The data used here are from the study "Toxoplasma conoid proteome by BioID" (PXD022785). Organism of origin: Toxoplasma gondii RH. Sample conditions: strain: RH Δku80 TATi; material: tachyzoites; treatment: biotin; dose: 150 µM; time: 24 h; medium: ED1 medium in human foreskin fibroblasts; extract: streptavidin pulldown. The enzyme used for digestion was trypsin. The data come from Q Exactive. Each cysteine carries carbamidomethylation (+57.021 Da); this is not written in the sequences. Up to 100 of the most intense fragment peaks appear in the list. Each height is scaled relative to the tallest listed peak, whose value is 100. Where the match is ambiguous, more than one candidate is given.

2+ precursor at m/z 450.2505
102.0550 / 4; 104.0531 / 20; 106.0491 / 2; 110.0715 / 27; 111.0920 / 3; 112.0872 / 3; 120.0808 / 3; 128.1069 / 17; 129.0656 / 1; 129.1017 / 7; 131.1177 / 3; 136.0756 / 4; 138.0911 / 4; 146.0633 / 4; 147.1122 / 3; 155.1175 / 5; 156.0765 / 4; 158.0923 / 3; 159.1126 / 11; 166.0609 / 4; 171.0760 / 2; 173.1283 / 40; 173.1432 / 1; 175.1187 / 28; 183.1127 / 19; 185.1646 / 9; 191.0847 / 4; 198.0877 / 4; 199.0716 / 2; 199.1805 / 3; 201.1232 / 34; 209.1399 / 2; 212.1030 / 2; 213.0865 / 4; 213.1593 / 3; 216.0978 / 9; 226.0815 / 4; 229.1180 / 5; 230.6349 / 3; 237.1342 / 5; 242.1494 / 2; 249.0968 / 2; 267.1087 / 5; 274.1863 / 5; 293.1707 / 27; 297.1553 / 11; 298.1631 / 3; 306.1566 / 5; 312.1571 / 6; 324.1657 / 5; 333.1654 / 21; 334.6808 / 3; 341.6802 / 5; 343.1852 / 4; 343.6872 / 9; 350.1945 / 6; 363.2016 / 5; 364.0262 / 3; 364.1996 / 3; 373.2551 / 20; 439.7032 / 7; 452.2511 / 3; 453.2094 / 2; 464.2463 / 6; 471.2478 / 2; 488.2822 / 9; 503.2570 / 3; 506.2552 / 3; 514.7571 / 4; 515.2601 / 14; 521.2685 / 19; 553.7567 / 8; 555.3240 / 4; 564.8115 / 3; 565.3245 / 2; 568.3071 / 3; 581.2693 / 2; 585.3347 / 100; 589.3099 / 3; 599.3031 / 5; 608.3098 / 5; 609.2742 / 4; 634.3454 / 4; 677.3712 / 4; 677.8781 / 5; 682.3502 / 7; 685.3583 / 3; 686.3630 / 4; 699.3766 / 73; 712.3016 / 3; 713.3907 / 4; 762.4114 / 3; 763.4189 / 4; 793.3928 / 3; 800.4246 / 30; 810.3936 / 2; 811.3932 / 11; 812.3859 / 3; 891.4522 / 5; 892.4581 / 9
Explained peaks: y(1) (175.1187) | y(2) (274.1863) | y(3) (373.2551) | y(4) (488.2822) | y(5) (585.3347) | y(5)^2+ (293.1707) | y(6) (699.3766) | y(6)^2+ (350.1945) | y(7) (800.4246) | b(2) (201.1232) | y(1)-NH3 (158.0923) | y(5)-NH3 (568.3071) | y(6)-NH3 (682.3502) | y(6)-NH3^2+ (341.6802) | b(2)-H2O (183.1127) | b(3)-H2O (297.1553) | a(2) (173.1283) | int. TN-H2O (198.0877) | int. NP (212.1030) | int. PD (213.0865) | int. TN (216.0978) | int. PDV (312.1571) | immonium R-NH3 (112.0872)
Rank 1: VTNPDVVR
Confidence: confident
Modifications: none
Error: -0.9 ppm
Bonds covered: 7 of 7
Residues whose order the peaks leave open: none
Probably mixed in: MSVHEQLGTSTR [z=3] - y(4) (464.2463) | y(5) (521.2685) | y(7) (762.4114) | y(8) (891.4522)